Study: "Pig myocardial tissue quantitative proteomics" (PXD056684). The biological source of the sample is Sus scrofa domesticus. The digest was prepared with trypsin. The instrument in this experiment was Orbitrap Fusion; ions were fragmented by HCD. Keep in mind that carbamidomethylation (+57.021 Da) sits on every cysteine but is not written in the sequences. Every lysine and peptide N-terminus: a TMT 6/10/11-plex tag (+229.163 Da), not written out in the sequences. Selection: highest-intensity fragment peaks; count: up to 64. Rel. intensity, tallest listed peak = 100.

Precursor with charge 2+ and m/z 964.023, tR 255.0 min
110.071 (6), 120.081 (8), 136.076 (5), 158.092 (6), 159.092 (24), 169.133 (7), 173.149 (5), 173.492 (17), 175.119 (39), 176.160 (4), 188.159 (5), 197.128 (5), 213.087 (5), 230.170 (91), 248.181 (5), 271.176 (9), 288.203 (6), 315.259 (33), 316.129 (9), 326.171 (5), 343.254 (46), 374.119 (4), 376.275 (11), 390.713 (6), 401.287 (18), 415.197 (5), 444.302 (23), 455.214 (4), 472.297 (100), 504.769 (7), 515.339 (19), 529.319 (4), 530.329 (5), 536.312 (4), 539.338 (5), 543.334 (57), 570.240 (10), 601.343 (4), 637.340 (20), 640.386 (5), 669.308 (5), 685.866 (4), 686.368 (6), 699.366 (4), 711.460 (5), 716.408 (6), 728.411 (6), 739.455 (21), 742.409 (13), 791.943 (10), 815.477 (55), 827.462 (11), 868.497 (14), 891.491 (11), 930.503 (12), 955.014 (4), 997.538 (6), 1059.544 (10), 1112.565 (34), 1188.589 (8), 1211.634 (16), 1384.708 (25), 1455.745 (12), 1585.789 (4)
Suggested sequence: LEAPVEEDVWEILR, 99%
Mods: only the fixed ones
Molecular formula: C85[13C]4H140N19[15N]O27
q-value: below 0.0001
Order not shown by the fragments: none
Explained peaks: 175.119 y1; 288.203 y2; 401.287 y3; 530.329 y4; 716.408 y5; 815.477 y6; 930.503 y7; 1059.544 y8; 1188.589 y9; 1384.708 y11; 1455.745 y12; 343.254 b1; 472.297 b2; 543.334 b3; 640.386 b4; 739.455 b5; 868.497 b6; 997.538 b7; 1112.565 b8; 1211.634 b9; 158.092 y1-NH3; 271.176 y2-NH3; 315.259 a1; 444.302 a2; 515.339 a3; 711.460 a5; 955.014 parent-H2O 2+; 169.133 int PV-CO; 197.128 int PV; 316.129 int WE; 326.171 int PVE; 374.119 int EED; 415.197 int VWE; 455.214 int PVEE; 570.240 int PVEED; 669.308 int PVEEDV; 159.092 imm. W; 230.170 cleaved tag